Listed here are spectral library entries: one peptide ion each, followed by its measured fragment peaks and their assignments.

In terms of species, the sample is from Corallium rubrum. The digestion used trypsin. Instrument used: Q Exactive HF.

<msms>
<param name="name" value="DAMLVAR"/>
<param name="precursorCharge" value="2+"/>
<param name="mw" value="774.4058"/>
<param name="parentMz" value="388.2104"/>
<ms2>
  <ion x="112.088" y="8" assignment="imm R-17"/>
  <ion x="113.072" y="8"/>
  <ion x="120.081" y="26"/>
  <ion x="127.088" y="8"/>
  <ion x="129.103" y="8"/>
  <ion x="130.087" y="8"/>
  <ion x="158.093" y="8" assignment="y1-17"/>
  <ion x="159.077" y="86" assignment="a2"/>
  <ion x="175.120" y="52" assignment="y1"/>
  <ion x="176.020" y="10"/>
  <ion x="187.072" y="38" assignment="b2"/>
  <ion x="212.554" y="13"/>
  <ion x="217.138" y="12" assignment="internal-ML-28"/>
  <ion x="229.129" y="8" assignment="y2-17"/>
  <ion x="245.134" y="12" assignment="internal-ML"/>
  <ion x="246.156" y="34" assignment="y2"/>
  <ion x="345.225" y="52" assignment="y3"/>
  <ion x="352.871" y="26"/>
  <ion x="355.071" y="15"/>
  <ion x="364.838" y="8"/>
  <ion x="368.889" y="25"/>
  <ion x="369.883" y="9"/>
  <ion x="370.837" y="10"/>
  <ion x="370.883" y="100"/>
  <ion x="458.310" y="61" assignment="y4"/>
  <ion x="589.349" y="46" assignment="y5"/>
</ms2>
</msms>
P(correct): 99%

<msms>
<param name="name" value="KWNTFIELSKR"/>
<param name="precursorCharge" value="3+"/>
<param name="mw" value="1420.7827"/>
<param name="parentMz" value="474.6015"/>
<ms2>
  <ion x="110.071" y="1"/>
  <ion x="116.071" y="2"/>
  <ion x="120.081" y="100" assignment="imm F"/>
  <ion x="129.102" y="41"/>
  <ion x="130.066" y="6"/>
  <ion x="132.081" y="3"/>
  <ion x="136.076" y="2"/>
  <ion x="139.087" y="1"/>
  <ion x="159.092" y="18" assignment="imm W"/>
  <ion x="170.060" y="6"/>
  <ion x="175.119" y="40" assignment="y1"/>
  <ion x="188.102" y="2" assignment="internal-NT-28"/>
  <ion x="197.129" y="2"/>
  <ion x="214.098" y="2"/>
  <ion x="215.139" y="5" assignment="internal-IE-28"/>
  <ion x="216.098" y="3" assignment="internal-NT"/>
  <ion x="216.134" y="6" assignment="internal-SK"/>
  <ion x="221.129" y="3"/>
  <ion x="231.150" y="5"/>
  <ion x="233.163" y="2"/>
  <ion x="243.134" y="5" assignment="internal-IE"/>
  <ion x="270.161" y="2"/>
  <ion x="284.104" y="4"/>
  <ion x="286.188" y="3" assignment="y2-17"/>
  <ion x="298.156" y="2" assignment="b2-17"/>
  <ion x="303.214" y="7" assignment="y2"/>
  <ion x="315.182" y="3" assignment="b2"/>
  <ion x="345.155" y="2" assignment="internal-NTF-18"/>
  <ion x="363.165" y="5" assignment="internal-NTF"/>
  <ion x="373.220" y="3" assignment="y3-17"/>
  <ion x="384.164" y="2"/>
  <ion x="390.246" y="35" assignment="y3"/>
  <ion x="412.196" y="3" assignment="b3-17"/>
  <ion x="486.305" y="2" assignment="y4-17"/>
  <ion x="495.238" y="2"/>
  <ion x="503.331" y="40" assignment="y4"/>
  <ion x="512.260" y="9" assignment="b4-18"/>
  <ion x="513.250" y="8" assignment="b4-17"/>
  <ion x="530.273" y="13" assignment="b4"/>
  <ion x="531.266" y="3"/>
  <ion x="614.360" y="12" assignment="y5-18"/>
  <ion x="615.355" y="2" assignment="y5-17"/>
  <ion x="632.264" y="2"/>
  <ion x="632.375" y="54" assignment="y5"/>
  <ion x="634.367" y="2"/>
  <ion x="649.343" y="2" assignment="a5"/>
  <ion x="659.332" y="5" assignment="b5-18"/>
  <ion x="660.318" y="5" assignment="b5-17"/>
  <ion x="677.344" y="12" assignment="b5"/>
  <ion x="678.337" y="8"/>
  <ion x="745.456" y="18" assignment="y6"/>
  <ion x="762.427" y="2" assignment="a6"/>
  <ion x="773.410" y="2" assignment="b6-17"/>
  <ion x="790.430" y="2" assignment="b6"/>
  <ion x="892.529" y="6" assignment="y7"/>
  <ion x="993.571" y="5" assignment="y8"/>
</ms2>
</msms>
P(correct): 99%